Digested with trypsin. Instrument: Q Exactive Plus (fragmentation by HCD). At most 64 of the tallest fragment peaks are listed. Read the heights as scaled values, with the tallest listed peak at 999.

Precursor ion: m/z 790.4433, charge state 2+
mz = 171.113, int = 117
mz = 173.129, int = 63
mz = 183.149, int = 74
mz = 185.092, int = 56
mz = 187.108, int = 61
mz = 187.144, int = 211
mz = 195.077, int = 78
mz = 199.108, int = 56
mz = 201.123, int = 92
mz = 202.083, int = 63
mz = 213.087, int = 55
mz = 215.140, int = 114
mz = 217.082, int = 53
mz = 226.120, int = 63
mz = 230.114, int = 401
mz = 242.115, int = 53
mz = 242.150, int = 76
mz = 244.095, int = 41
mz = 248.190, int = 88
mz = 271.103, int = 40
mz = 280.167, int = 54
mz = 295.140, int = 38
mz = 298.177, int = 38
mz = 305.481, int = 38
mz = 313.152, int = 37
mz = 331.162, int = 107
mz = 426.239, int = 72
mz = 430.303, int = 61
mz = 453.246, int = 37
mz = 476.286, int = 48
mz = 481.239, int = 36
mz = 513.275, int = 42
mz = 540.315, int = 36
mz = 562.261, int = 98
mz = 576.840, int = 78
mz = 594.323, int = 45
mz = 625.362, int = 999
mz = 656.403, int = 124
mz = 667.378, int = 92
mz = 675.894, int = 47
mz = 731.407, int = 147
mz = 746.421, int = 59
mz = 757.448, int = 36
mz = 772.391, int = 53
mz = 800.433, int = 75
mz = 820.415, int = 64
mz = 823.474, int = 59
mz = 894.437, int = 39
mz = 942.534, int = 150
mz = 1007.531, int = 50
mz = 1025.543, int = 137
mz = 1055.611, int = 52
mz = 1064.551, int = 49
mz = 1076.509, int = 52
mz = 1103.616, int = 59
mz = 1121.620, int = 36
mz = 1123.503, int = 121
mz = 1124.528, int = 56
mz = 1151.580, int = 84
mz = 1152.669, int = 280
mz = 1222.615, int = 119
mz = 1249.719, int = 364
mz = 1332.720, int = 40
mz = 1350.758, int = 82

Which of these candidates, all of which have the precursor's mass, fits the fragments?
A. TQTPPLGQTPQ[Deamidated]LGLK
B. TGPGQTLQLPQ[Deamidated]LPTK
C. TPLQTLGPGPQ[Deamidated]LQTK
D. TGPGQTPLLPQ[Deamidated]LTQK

The answer is A.

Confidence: 98%
Ions assigned: {"internal-LG": 171.113, "internal-TP": 199.108, "b2-NH3": 213.087, "b2": 230.114, "b3-H2O": 313.152, "b3": 331.162, "y4": 430.303, "y11^2": 576.840, "internal-PPLGQT": 594.323, "y12^2": 625.362, "y6": 656.403, "y13-NH3^2": 667.378, "y13^2": 675.894, "y14-NH3^2": 731.407, "y7": 757.448, "y9": 942.534, "y10": 1055.611, "y11": 1152.669, "y12": 1249.719, "y13": 1350.758}